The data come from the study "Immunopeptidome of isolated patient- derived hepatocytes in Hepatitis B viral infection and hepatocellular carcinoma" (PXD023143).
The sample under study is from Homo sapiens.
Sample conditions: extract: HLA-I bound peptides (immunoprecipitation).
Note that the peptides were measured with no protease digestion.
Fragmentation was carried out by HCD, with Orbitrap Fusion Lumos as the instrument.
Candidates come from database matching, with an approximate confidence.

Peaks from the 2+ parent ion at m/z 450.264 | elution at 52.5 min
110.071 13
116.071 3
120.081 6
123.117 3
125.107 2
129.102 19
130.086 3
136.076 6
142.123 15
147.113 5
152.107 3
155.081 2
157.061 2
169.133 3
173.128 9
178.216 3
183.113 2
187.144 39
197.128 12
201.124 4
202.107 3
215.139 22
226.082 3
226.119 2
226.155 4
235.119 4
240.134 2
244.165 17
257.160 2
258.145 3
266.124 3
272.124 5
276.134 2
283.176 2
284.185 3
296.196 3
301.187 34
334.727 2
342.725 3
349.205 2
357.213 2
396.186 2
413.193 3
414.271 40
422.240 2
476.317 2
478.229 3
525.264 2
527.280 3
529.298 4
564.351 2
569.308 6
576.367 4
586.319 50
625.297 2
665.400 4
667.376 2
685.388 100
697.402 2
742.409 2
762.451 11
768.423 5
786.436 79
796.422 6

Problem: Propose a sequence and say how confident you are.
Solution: ITVGDIGPK
Posterior probability: 99%
Could also be: none

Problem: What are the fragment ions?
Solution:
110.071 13 none
116.071 3 none
120.081 6 none
123.117 3 none
125.107 2 none
129.102 19 y1-H2O
130.086 3 y1-NH3
136.076 6 none
142.123 15 none
147.113 5 y1
152.107 3 none
155.081 2 GP internal
157.061 2 none
169.133 3 none
173.128 9 TV-CO internal
178.216 3 none
183.113 2 TV-H2O internal
187.144 39 a2
197.128 12 b2-H2O
201.124 4 TV internal
202.107 3 none
215.139 22 b2
226.082 3 none
226.119 2 none
226.155 4 y2-H2O
235.119 4 none
240.134 2 TVG-H2O internal
244.165 17 y2
257.160 2 none
258.145 3 TVG internal
266.124 3 none
272.124 5 VGD internal
276.134 2 none
283.176 2 y3-H2O
284.185 3 none
296.196 3 b3-H2O
301.187 34 y3
334.727 2 none
342.725 3 none
349.205 2 none
357.213 2 none
396.186 2 none
413.193 3 none
414.271 40 y4
422.240 2 none
476.317 2 none
478.229 3 none
525.264 2 none
527.280 3 none
529.298 4 y5
564.351 2 none
569.308 6 none
576.367 4 none
586.319 50 y6
625.297 2 none
665.400 4 none
667.376 2 y7-H2O
685.388 100 y7
697.402 2 none
742.409 2 none
762.451 11 none
768.423 5 y8-H2O
786.436 79 y8
796.422 6 none